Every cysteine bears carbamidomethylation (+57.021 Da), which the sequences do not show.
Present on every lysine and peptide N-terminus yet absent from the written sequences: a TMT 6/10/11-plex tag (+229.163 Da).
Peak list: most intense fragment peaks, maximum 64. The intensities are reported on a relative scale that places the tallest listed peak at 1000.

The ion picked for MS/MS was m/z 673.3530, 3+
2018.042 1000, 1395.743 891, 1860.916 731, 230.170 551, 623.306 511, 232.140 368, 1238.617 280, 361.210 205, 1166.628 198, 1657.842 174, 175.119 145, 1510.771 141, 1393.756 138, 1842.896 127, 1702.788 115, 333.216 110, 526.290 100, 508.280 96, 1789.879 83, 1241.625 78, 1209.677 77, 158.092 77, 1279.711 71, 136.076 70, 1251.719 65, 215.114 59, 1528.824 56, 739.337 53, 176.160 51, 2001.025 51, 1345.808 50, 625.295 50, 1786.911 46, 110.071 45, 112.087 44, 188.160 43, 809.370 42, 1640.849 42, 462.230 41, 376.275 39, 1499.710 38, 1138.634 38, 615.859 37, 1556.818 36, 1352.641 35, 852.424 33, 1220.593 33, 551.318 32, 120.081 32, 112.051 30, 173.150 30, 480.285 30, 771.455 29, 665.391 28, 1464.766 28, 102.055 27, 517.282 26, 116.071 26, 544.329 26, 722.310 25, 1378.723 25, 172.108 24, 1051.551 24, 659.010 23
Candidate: MFN(+0.98)GEKINYTEGR
Probability: 99%
Close rivals: none
Calculated monoisotopic mass: 2017.0345 Da
Precursor mass error: +1.3 ppm
Explained intensity: 69%
Bond coverage: 10 of 12
Protein match: Glucose-6-phosphate isomerase (GPI, P06744)
Residues: 84-96
Species: Homo sapiens
Peak labels: precursor at 2018.042 | y10 at 1395.743 | cleaved tag at 230.170 | b3 at 623.306 | y2 at 232.140 | b1 at 361.210 | b6 at 1166.628 | y1 at 175.119 | y11 at 1510.771 | b8 at 1393.756 | a1 at 333.216 | b2 at 508.280 | y8 at 1209.677 | y1-NH3 at 158.092 | b7 at 1279.711 | Y immonium at 136.076 | a7 at 1251.719 | y2-NH3 at 215.114 | a9 at 1528.824 | y6 at 739.337 | y5 at 625.295 | b11 at 1786.911 | R-NH3 immonium at 112.087 | b5 at 809.370 | b10-NH3 at 1640.849 | y4 at 462.230 | a6 at 1138.634 | b9 at 1556.818 | y7 at 852.424 | F immonium at 120.081 | a2 at 480.285 | E immonium at 102.055 | int. GEK at 544.329 | y6-NH3 at 722.310 | y10-NH3 at 1378.723

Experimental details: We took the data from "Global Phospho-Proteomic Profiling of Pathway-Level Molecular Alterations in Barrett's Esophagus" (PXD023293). Sampled organism(s): Homo sapiens. Experimental condition: material: esophageal biopsy; multiplexed: Barrett's esophagus, paired adjacent normal and non-Barrett's control biopsies. The proteins were cleaved with trypsin. The instrument was Q Exactive HF-X. Fragment peaks have been charge-reduced to 1+ wherever their charge could be determined.